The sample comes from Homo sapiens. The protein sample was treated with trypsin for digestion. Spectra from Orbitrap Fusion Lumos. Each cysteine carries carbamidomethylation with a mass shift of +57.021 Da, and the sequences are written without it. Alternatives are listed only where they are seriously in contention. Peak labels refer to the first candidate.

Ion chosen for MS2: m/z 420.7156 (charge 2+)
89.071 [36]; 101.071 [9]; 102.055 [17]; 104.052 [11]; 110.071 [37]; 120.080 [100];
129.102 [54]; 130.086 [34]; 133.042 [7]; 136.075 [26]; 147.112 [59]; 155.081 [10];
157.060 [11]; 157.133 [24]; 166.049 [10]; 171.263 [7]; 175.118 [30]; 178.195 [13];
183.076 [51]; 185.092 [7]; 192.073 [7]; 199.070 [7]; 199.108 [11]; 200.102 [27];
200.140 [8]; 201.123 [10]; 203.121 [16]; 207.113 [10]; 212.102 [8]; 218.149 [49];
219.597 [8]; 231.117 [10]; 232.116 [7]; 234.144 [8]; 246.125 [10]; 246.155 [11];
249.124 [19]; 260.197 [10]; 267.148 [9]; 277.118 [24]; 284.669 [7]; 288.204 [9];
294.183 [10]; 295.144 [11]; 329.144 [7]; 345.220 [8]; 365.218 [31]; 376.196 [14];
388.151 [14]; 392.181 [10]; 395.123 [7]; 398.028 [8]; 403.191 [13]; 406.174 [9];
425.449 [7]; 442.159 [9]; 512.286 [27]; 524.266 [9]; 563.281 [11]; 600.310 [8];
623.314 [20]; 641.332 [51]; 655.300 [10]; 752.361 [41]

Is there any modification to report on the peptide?
No, none.

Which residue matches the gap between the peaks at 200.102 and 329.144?
Subtraction gives 129.042, which matches the residue mass of glutamate (E) (129.043).

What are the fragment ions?
147.11  y1 +K
218.15  y2 +A
365.22  y3 +F
512.29  y4 +F
641.33  y5 +E
200.10  b2 +AQ
329.14  b3 +E
129.10  y1-H2O
130.09  y1-NH3
200.14  y2-H2O
201.12  y2-NH3
623.31  y5-H2O
752.36  y6-NH3
376.20  y6-H2O++
183.08  b2-NH3
249.12  EF-CO internal
267.15  FF-CO internal
277.12  EF internal
295.14  FF internal
101.07  immonium Q
102.06  immonium E
120.08  immonium F

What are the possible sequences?
AQEFFAK
Chance of being right: 99%
Alternatives: none close

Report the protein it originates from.
WD repeat-containing protein 91 (WDR91, A4D1P6), residues 108 to 114.

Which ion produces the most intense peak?
Peak m/z 120.080 -> immonium F: the immonium ion of phenylalanine.

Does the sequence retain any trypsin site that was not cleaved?
None present.